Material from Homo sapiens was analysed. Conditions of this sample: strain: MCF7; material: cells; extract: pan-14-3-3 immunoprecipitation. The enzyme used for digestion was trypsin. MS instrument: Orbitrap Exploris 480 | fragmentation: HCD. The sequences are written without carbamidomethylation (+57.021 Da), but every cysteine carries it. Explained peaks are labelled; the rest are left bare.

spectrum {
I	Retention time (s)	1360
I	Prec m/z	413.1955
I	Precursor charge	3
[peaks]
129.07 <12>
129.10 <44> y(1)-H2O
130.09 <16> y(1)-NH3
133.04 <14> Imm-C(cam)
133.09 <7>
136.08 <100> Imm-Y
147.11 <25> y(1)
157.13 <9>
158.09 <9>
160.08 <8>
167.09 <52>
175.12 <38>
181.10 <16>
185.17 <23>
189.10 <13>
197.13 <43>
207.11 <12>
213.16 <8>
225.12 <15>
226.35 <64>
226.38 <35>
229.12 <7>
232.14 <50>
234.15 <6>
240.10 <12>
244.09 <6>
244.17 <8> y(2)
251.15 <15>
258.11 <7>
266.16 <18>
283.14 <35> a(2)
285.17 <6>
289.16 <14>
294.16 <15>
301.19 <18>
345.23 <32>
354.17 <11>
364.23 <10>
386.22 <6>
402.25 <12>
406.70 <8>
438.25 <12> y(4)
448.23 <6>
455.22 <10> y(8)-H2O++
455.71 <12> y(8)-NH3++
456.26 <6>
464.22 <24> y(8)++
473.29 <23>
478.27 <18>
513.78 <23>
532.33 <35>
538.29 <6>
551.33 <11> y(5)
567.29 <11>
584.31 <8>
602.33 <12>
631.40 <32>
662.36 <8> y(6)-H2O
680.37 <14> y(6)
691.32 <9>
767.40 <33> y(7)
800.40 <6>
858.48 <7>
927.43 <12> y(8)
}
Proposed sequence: FYCSELHGPK - 99%
Modified residues: only the fixed ones; Chemical formula: C56H80N14O16S; Theoretical neutral mass: 1236.5597 Da; Matched intensity: 32%; From protein: Zinc finger protein 40 (HIVEP1, P15822); Protein positions: 980-989; Species: Homo sapiens; Neutral mass: 1236.565 Da